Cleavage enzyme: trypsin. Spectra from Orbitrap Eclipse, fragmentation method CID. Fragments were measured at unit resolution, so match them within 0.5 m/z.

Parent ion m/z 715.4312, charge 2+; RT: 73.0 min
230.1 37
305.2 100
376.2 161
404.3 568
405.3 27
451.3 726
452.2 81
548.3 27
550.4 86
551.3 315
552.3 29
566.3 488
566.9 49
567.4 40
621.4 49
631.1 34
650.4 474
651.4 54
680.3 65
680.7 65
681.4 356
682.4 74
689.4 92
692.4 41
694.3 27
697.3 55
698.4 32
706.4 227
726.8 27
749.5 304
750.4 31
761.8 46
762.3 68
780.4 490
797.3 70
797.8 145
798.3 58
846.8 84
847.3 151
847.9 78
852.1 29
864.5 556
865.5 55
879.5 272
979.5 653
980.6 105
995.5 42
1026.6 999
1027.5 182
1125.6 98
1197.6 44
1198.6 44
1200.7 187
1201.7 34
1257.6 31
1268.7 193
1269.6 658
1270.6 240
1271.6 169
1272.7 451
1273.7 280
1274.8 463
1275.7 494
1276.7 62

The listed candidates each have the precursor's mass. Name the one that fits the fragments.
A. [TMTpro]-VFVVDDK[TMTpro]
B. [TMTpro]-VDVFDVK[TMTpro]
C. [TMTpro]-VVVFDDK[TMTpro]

It is A, [TMTpro]-VFVVDDK[TMTpro]. Matches (b and y ions) = 12 for A, 5 for B and 8 for C.

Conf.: 99%
Ions assigned: a1 = 376.2, b1 = 404.3, b1 isotope = 405.3, y1 = 451.3, y1 isotope = 452.2, y2-H2O = 548.3, b2 = 551.3, b2 isotope = 552.3, y2 = 566.3, b3 = 650.4, b3 isotope = 651.4, y3 = 681.4, y3 isotope = 682.4, precursor-H2O(2+) = 706.4, b4 = 749.5, b4 isotope = 750.4, y4 = 780.4, b5 = 864.5, b5 isotope = 865.5, y5 = 879.5, b6 = 979.5, b6 isotope = 980.6, y6 = 1026.6, y6 isotope = 1027.5